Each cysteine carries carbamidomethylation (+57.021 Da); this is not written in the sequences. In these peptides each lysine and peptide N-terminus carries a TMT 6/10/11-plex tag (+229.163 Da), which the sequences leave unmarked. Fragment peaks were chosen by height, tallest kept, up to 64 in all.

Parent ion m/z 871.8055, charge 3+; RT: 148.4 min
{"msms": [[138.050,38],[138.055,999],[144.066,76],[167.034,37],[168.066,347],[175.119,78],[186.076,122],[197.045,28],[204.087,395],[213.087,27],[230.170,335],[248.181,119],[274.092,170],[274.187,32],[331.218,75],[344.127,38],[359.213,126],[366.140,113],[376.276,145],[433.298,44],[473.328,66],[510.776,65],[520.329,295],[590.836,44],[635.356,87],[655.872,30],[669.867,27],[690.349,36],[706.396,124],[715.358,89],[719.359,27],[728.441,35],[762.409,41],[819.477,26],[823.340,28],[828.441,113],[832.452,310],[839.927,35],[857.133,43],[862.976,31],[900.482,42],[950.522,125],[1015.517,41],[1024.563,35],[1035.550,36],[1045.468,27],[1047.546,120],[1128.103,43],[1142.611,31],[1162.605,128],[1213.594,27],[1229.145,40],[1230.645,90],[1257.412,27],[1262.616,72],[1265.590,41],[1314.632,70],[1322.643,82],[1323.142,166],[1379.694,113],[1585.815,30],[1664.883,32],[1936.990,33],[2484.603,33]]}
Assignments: {"376.276": "y1", "433.298": "y2", "520.329": "y3", "635.356": "y4", "706.396": "y5", "819.477": "y6", "950.522": "y7", "1162.605": "y9", "1128.103": "y20(2+)", "359.213": "b1", "715.358": "b5", "828.441": "b6", "1024.563": "b8", "590.836": "b9(2+)", "669.867": "b11(2+)", "832.452": "b14(2+)", "1047.546": "b18(2+)", "331.218": "a1", "344.127": "internal PDM", "230.170": "intact tag"}
Possible sequences:
1) EGQGNLPVRGTIPDMIADSGK: 0.99
Mods: only the fixed ones; Calculated monoisotopic mass: 2612.3998 Da; Mass error: -2.0 ppm; Share of listed intensity explained: 36%; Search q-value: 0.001; Protein: NEDD8-activating enzyme E1 regulatory subunit (NAE1, Q13564); Location: 318-338; Observed mass: 2612.395 Da; Order taken from the database: G2-N5, P7-V8, G10-T11, P13-D14

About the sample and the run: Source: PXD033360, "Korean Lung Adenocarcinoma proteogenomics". Sample: Homo sapiens. Sample details: material: lung tissue; clinical group: never-smoker lung adenocarcinoma without EGFR or ALK alteration; extract: tryptic peptides, high-pH reversed-phase fraction, global proteome; fraction: 12. Proteins were subjected to digestion with trypsin. Tandem mass spectra were obtained on Q Exactive by means of HCD fragmentation.